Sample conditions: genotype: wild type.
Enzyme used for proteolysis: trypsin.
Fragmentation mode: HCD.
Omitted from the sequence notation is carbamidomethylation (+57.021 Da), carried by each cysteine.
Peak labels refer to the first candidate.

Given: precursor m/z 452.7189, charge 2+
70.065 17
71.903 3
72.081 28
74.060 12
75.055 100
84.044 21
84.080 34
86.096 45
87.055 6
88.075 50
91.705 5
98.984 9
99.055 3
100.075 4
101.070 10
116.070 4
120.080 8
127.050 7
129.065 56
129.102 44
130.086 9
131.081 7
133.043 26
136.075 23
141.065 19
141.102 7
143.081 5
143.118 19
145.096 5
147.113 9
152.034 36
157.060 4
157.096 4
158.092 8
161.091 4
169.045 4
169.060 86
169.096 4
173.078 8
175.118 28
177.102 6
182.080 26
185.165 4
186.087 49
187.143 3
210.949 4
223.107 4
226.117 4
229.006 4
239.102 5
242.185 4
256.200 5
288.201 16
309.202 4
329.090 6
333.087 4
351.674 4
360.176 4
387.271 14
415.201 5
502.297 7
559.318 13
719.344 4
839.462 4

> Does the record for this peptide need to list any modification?
The answer is no.

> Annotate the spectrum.
- immonium V, 72.08
- immonium Q-NH3, 84.04
- immonium L/I, 86.10
- immonium Q, 101.07
- immonium C(cam), 133.04
- a2, 158.09
- b2-NH3, 169.06
- y1, 175.12
- b2, 186.09
- y2, 288.20
- b3-NH3, 329.09
- internal CGD, 333.09
- y6++, 360.18
- y3, 387.27
- y7-H2O++, 415.20
- y4, 502.30
- y5, 559.32
- y6, 719.34

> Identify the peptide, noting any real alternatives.
GQCGDVLR
Probability: 99%

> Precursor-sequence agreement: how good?
The error is 0.0 ppm relative to the theoretical m/z of 452.7189.

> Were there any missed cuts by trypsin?
No, none.

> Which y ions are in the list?
y1, y2, y3, y4, y5 and y6.

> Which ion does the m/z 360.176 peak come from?
The peak at m/z 360.176 is y6++: the last 6 residues (CGDVLR), charge 2+.